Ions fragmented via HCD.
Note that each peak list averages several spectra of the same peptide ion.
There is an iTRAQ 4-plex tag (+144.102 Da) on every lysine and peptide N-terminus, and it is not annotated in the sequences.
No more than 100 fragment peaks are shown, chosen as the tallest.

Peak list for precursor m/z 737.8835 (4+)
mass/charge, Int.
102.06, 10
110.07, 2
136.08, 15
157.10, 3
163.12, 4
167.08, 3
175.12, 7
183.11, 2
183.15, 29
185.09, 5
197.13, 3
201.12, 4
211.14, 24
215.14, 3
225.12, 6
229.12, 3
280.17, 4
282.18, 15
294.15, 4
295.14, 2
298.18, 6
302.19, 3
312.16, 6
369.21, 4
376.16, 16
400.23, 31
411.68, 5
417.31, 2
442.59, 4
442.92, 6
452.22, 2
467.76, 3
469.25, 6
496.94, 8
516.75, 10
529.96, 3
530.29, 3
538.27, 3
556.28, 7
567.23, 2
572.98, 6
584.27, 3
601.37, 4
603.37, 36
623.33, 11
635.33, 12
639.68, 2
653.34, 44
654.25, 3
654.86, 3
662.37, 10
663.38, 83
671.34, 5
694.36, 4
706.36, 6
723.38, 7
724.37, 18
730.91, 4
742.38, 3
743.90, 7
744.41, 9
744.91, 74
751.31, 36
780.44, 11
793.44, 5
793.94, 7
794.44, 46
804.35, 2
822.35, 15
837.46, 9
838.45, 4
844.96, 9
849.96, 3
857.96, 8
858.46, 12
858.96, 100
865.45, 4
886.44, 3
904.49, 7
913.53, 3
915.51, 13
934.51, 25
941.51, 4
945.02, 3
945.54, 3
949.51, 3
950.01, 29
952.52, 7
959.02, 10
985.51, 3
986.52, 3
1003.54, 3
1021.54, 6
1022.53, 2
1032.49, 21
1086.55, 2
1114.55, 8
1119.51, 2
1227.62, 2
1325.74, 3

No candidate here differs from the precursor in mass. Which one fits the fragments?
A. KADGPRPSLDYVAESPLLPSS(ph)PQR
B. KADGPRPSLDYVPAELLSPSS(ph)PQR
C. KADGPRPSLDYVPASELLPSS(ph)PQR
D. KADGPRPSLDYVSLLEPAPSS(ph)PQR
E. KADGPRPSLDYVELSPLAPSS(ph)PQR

E, i.e. KADGPRPSLDYVELSPLAPSS(ph)PQR. b and y ions with a match: 18 for A, 17 for B, 18 for C, 19 for D and 25 for E.

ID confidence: very strong, 98%
Fragment assignments:
m/z 175.12: y1
m/z 400.23: y3
m/z 567.23: y4
m/z 654.25: y5
m/z 751.31: y6
m/z 376.16: y6^2
m/z 822.35: y7
m/z 411.68: y7^2
m/z 1032.49: y9
m/z 516.75: y9^2
m/z 417.31: b1
m/z 603.37: b3
m/z 302.19: b3^2
m/z 1325.74: b10
m/z 663.38: b10^2
m/z 442.59: b10^3
m/z 744.91: b11^2
m/z 496.94: b11^3
m/z 794.44: b12^2
m/z 529.96: b12^3
m/z 858.96: b13^2
m/z 572.98: b13^3
m/z 915.51: b14^2
m/z 959.02: b15^2
m/z 639.68: b15^3
m/z 469.25: y4-H3PO4
m/z 556.28: y5-H3PO4
m/z 653.34: y6-H3PO4
m/z 724.37: y7-H3PO4
m/z 804.35: y7-H2O
m/z 837.46: y8-H3PO4
m/z 934.51: y9-H3PO4
m/z 467.76: y9-H3PO4^2
m/z 1021.54: y10-H3PO4
m/z 654.86: b10-NH3^2
m/z 849.96: b13-H2O^2
m/z 950.01: b15-H2O^2
m/z 157.10: internal PS-CO
m/z 167.08: internal PS-H2O
m/z 183.11: internal SL-H2O
m/z 183.15: internal PL-CO
m/z 185.09: internal PS
m/z 201.12: internal SL
m/z 211.14: internal PL
m/z 229.12: internal LD
m/z 280.17: internal PSL-H2O
m/z 282.18: internal PLA
m/z 298.18: internal PSL
m/z 369.21: internal SPLA
m/z 102.06: imm E
m/z 136.08: imm Y
m/z 442.92: b10^3 iso1
m/z 530.29: b12^3 iso1
m/z 838.45: y8-H3PO4 iso1
m/z 1022.53: y10-H3PO4 iso1